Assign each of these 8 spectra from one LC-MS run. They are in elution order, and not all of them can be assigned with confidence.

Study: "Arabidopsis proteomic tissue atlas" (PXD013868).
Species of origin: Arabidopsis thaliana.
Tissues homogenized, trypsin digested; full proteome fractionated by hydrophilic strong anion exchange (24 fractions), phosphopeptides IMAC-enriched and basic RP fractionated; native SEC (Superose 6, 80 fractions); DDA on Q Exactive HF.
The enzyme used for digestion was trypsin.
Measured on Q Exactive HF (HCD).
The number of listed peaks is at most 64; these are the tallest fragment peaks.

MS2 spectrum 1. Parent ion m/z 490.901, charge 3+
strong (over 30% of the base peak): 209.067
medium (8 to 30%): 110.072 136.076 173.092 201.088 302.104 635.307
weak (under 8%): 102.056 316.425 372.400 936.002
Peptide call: AEAEEHEEELKR via the M+1 peak
P(correct): 50%
Neutral mass: 1469.681 Da (M+1 peak)
Fragment assignments: 110.07 (Imm-H), 173.09 (a2), 635.31 (y10²⁺), 201.09 (b2), 102.06 (Imm-E)

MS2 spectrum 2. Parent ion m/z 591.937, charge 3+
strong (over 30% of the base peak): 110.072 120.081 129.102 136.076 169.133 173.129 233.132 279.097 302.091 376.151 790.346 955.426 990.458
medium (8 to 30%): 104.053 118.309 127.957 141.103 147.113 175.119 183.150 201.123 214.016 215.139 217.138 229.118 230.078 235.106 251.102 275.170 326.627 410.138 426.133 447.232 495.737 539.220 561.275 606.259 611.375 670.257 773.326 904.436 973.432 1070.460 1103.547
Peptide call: M(+15.99)IDYMISINDNHYK via the M+1 peak
P(correct): 98%
Monoisotopic mass: 1771.7909 Da
Share of listed intensity explained: 67%
Backbone bonds with an ion: 8 of 13
Neutral mass: 1772.789 Da (M+1 peak)
Fragment assignments: 136.08 (Imm-Y), 233.13 (a2), 790.35 (y6), 990.46 (y8), 110.07 (Imm-H), 129.10 (y1-H2O), 376.15 (b3), 279.10 (int(DY)), 173.13 (int(IS-CO)), 201.12 (int(IS)), 147.11 (y1), 670.26 (b5), 561.28 (y4), 973.43 (y8-NH3), 104.05 (Imm-M), 229.12 (int(ID)), 773.33 (y6-NH3), 410.14 (int(DYM)), 539.22 (b4), 447.23 (y3), 230.08 (int(ND)), 1103.55 (y9), 251.10 (int(DY-CO)), 606.26 (b5-CH4SO), 495.74 (y8²⁺)

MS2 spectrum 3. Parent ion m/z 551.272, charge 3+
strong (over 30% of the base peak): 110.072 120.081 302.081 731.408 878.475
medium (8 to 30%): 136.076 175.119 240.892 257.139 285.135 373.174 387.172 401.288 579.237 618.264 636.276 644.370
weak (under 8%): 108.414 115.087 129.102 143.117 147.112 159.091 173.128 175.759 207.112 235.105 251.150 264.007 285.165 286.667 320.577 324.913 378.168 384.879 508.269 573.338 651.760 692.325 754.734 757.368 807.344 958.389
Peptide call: HFSYTHFSAGDLLR via the M+1 peak
P(correct): 99%
Monoisotopic mass: 1649.7950 Da
Share of listed intensity explained: 72%
Backbone bonds with an ion: 9 of 13
Neutral mass: 1650.794 Da (M+1 peak)
Fragment assignments: 110.07 (Imm-H), 120.08 (Imm-F), 731.41 (y7), 878.48 (y8), 285.14 (b2), 644.37 (y6), 175.12 (y1), 257.14 (a2), 401.29 (y3), 636.28 (b5), 387.17 (b6²⁺), 136.08 (Imm-Y), 618.26 (b5-H2O), 573.34 (y5), 207.11 (int(FS-CO)), 757.37 (y13²⁺), 378.17 (b6-H2O²⁺), 508.27 (y9²⁺), 235.11 (int(FS))

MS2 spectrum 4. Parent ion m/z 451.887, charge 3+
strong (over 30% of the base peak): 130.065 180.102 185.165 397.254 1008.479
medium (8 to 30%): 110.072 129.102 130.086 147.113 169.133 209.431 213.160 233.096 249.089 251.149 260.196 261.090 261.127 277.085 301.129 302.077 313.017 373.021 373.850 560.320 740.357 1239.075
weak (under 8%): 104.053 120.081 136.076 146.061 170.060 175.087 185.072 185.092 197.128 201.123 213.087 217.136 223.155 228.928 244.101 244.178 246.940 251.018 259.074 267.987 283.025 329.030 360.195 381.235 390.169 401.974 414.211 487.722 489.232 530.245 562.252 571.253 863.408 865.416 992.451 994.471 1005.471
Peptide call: VLM(+15.99)ESW(+31.99)YHLK
P(correct): 90%
Monoisotopic mass: 1352.6435 Da
Share of listed intensity explained: 39%
Backbone bonds with an ion: 7 of 9
Neutral mass: 1352.639 Da
Fragment assignments: 185.17 (a2), 397.25 (y3), 213.16 (b2), 560.32 (y4), 147.11 (y1), 260.20 (y2), 110.07 (Imm-H), 129.10 (y1-H2O), 130.09 (y1-NH3), 865.42 (y6), 360.20 (b3), 104.05 (Imm-M), 994.47 (y7), 571.25 (y8²⁺), 414.21 (int(YHL)), 136.08 (Imm-Y), 562.25 (y8-H2O²⁺), 489.23 (b4), 390.17 (int(LM(+15.99)E))

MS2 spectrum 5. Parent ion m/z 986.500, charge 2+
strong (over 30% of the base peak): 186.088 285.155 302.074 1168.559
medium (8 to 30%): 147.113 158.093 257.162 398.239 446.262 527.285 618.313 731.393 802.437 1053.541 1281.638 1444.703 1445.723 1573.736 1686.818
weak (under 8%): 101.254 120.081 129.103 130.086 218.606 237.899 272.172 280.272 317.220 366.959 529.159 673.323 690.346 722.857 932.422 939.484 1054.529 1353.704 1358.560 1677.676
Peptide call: NAVLEYIDNHALGDEGIK via the M+1 peak
P(correct): 99%
Monoisotopic mass: 1969.9745 Da
Share of listed intensity explained: 80%
Backbone bonds with an ion: 14 of 17
Neutral mass: 1970.985 Da (M+1 peak)
Fragment assignments: 285.16 (b3), 186.09 (b2), 1168.56 (y11), 618.31 (y6), 1444.70 (y13), 1281.64 (y12), 398.24 (b4), 1053.54 (y10), 446.26 (y4), 802.44 (y8), 731.39 (y7), 1573.74 (y14), 1686.82 (y15), 158.09 (a2), 257.16 (a3), 527.29 (b5), 147.11 (y1), 939.48 (y9), 690.35 (b6), 129.10 (y1-H2O), 130.09 (y1-NH3), 1353.70 (b12), 317.22 (y3), 722.86 (y13²⁺), 673.32 (b6-NH3)

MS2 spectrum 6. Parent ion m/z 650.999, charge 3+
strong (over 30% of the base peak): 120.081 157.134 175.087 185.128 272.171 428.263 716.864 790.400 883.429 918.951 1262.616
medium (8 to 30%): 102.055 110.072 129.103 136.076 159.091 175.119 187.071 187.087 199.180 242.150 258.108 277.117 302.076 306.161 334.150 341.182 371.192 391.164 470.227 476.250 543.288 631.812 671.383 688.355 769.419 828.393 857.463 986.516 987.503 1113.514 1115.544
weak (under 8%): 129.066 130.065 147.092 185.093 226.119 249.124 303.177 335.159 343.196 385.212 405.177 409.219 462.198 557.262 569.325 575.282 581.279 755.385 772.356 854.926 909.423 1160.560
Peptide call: IAGEFGIFEEWKDGVPR via the M+1 peak
P(correct): 99%
Monoisotopic mass: 1948.9683 Da
Share of listed intensity explained: 69%
Backbone bonds with an ion: 14 of 16
Neutral mass: 1949.975 Da (M+1 peak)
Fragment assignments: 157.13 (a2), 185.13 (b2), 120.08 (Imm-F), 883.43 (y15²⁺), 918.95 (y16²⁺), 790.40 (y13²⁺), 716.86 (y12²⁺), 428.26 (y4), 1262.62 (y10), 272.17 (y2), 631.81 (y10²⁺), 543.29 (y5), 857.46 (y7), 242.15 (b3), 671.38 (y6), 159.09 (Imm-W), 1115.54 (y9), 258.11 (int(AGE)), 391.16 (int(GEFG)), 277.12 (int(EF)), 187.07 (int(GE)), 371.19 (b4), 175.12 (y1), 102.06 (Imm-E), 343.20 (a4), 249.12 (int(EF-CO)), 405.18 (int(AGEF)), 575.28 (b6), 854.93 (y14²⁺), 129.07 (int(AG))

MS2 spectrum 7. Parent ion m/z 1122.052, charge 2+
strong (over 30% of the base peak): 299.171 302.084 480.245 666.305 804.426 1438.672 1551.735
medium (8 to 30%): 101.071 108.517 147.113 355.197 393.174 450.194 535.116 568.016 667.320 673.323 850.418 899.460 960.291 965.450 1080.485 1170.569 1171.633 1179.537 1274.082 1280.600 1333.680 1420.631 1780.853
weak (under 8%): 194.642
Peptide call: LGQYTQLGTTVDDAIGEAFDK via the M+1 peak
P(correct): 99%
Monoisotopic mass: 2241.0801 Da
Share of listed intensity explained: 68%
Backbone bonds with an ion: 12 of 20
Neutral mass: 2242.089 Da (M+1 peak)
Fragment assignments: 1438.67 (y14), 299.17 (b3), 666.31 (y6), 1551.74 (y15), 804.43 (b7), 480.25 (y4), 1280.60 (y12), 1179.54 (y11), 965.45 (y9), 673.32 (b6-H2O), 1080.49 (y10), 101.07 (Imm-Q), 147.11 (y1), 850.42 (y8), 1780.85 (y17), 393.17 (int(QYT))

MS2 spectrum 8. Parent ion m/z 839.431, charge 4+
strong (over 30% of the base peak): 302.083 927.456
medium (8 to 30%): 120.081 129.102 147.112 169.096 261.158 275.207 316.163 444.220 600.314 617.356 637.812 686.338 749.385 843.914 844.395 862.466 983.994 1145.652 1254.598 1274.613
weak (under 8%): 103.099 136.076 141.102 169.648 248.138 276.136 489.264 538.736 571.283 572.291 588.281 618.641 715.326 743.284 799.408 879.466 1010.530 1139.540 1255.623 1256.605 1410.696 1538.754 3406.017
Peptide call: QFDVVEKDDVVILPAFGAGVDEMYVLNDKK via the M+1 peak
P(correct): 90%
Monoisotopic mass: 3352.6901 Da
Share of listed intensity explained: 65%
Backbone bonds with an ion: 13 of 29
Neutral mass: 3353.695 Da (M+1 peak)
Fragment assignments: 927.46 (y17²⁺), 1274.61 (b11), 169.10 (int(PA)), 275.21 (y2), 120.08 (Imm-F), 444.22 (int(PAFGA)), 862.47 (y7-NH3), 637.81 (b11²⁺), 617.36 (y5), 1254.60 (y10), 147.11 (y1), 316.16 (int(PAF)), 983.99 (y18²⁺), 129.10 (y1-H2O), 1010.53 (y8), 618.64 (y17³⁺), 136.08 (Imm-Y), 1256.61 (b11-H2O), 879.47 (y24³⁺), 141.10 (int(PA-CO)), 572.29 (b5-H2O 13C), 1538.75 (y14), 1410.70 (y12), 248.14 (a2), 588.28 (b10²⁺), 276.14 (b2), 571.28 (b5-H2O)